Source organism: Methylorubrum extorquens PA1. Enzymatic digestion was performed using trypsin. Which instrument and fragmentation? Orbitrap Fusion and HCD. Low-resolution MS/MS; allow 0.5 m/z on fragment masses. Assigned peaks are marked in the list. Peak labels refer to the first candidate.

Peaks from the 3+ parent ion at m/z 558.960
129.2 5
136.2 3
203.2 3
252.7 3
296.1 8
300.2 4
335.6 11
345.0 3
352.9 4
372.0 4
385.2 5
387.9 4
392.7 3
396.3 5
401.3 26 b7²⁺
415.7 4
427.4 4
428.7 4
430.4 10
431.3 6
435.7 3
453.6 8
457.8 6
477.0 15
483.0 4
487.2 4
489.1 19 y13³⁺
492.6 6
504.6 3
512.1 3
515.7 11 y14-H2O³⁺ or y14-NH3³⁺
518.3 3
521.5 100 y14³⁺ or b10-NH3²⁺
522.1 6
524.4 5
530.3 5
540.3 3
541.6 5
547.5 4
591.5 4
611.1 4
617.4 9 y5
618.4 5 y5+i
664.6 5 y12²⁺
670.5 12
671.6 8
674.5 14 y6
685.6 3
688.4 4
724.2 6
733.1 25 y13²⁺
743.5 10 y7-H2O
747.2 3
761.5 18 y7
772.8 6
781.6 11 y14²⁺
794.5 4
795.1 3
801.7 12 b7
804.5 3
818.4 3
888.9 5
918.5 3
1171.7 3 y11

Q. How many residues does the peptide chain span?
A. A total of 15 residues.

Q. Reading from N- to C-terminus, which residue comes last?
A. R (arginine).

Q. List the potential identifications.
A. LPHRPAELSGGEQQR, 99%

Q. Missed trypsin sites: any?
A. It has none.

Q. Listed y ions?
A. y5, y6, y7, y11, y12, y13 and y14.

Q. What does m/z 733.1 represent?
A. The signal at m/z 733.1 corresponds to y13²⁺, namely the last 13 residues (HRPAELSGGEQQR), charge 2+.

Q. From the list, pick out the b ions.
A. b7.